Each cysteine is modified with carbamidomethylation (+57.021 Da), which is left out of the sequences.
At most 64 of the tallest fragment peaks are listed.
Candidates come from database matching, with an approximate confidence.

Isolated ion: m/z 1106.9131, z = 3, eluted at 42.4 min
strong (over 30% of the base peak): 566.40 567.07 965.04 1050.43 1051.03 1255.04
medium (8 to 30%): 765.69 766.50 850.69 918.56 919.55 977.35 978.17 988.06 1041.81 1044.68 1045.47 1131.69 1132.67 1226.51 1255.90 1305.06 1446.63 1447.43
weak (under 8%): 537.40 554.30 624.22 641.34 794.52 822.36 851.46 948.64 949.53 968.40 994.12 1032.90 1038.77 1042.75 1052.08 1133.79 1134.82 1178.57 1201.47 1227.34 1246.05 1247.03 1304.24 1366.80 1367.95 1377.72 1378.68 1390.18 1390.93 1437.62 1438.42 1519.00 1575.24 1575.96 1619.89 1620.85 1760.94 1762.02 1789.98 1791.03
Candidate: GLP[+15.9949]GSP[+15.9949]GNVGPSGKEGPVGLP[+15.9949]GIDGRPGPIGPAGPR
Certainty: 0.70
Assignments:
537.40,y6-NH3
554.30,y6
566.40,y12²⁺
765.69,y16²⁺
850.69,y18²⁺
918.56,y10
919.55,y10 isotope
977.35,y21²⁺
1041.81,y22²⁺
1050.43,y34³⁺
1131.69,y12
1132.67,y12 isotope
1201.47,b26²⁺
1226.51,y26²⁺
1255.04,y27²⁺
1304.24,y28²⁺
1366.80,b15
1367.95,b15 isotope
1446.63,y31²⁺
1619.89,b18
1620.85,b18 isotope
1789.98,b20
1791.03,b20 isotope

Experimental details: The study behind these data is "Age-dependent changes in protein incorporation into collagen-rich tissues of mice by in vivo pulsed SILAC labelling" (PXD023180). Derived from Mus musculus. Bone/cartilage: DTT/IAA, 4 M GuHCl, trypsin; plasma and cryomilled skin: urea/SDS extraction, methanol/chloroform precipitation, trypsin; C18 SPE. Nano-LC (50 cm EASY-Spray, 60 min gradient) on Orbitrap Fusion Lumos or Q Exactive HF. The sample: treatment: pulsed SILAC heavy lysine diet. Protease: trypsin. For these spectra the fragmentation method was CID. MS2 resolution: low (0.5 m/z tolerance).